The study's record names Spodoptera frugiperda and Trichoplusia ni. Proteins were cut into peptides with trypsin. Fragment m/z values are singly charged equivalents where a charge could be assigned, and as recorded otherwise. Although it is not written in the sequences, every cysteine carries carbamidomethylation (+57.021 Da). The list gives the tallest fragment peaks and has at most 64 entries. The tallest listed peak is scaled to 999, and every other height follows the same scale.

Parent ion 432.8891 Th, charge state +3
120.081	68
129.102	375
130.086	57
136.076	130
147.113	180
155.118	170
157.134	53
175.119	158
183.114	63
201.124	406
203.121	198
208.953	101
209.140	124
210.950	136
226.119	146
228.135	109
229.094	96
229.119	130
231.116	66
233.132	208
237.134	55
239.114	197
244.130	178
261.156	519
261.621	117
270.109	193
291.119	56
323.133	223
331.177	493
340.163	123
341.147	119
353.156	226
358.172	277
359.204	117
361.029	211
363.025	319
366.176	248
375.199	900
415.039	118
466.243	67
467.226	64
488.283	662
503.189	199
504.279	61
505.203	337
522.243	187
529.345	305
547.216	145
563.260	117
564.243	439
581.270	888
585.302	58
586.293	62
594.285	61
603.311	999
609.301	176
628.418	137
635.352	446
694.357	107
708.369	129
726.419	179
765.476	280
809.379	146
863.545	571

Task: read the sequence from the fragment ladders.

Precursor: m/z 432.8891; charge: 3+; neutral mass: 1295.645 Da.

Series: y; read from: C-terminus; start: water plus a proton (19.018):
y1 147.113: +128.095 = K
y2 261.156: +114.043 = N
y3 375.199: +114.043 = N
y4 488.283: +113.084 = L/I
y5 603.311: +115.028 = D
Gap from the last y ion to MH+: 693.34 = a gap of unknown composition

b series, N-terminal end first, starting from the mass of a proton (1.007):
b? 353.156: +352.149 = a gap of unknown composition
b? 466.243: +113.087 = L/I
b? 581.270: +115.027 = D
b? 694.357: +113.087 = L/I
b? 809.379: +115.022 = D

These singly charged ions give only part of the sequence: (352.149 Da)LDLDLNNK. Read L as L or I.

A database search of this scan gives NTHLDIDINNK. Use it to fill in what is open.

352.149 Da is NTH, whose residues add up to 352.150.
Whole peptide: calculated 1295.647 Da, measured 1295.645.

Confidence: high
Assignments: 129.10 y1-H2O; 130.09 y1-NH3; 147.11 y1; 201.12 internal LD-CO; 228.14 internal IN; 229.09 internal NN; 229.12 internal LD; 239.11 internal TH; 244.13 y2-NH3; 261.16 y2; 353.16 b3; 358.17 y3-NH3; 366.18 internal HLD; 375.20 y3; 466.24 b4; 467.23 internal THLD; 488.28 y4; 563.26 b5-H2O; 564.24 b5-NH3; 581.27 b5; 585.30 y5-H2O; 603.31 y5; 694.36 b6; 809.38 b7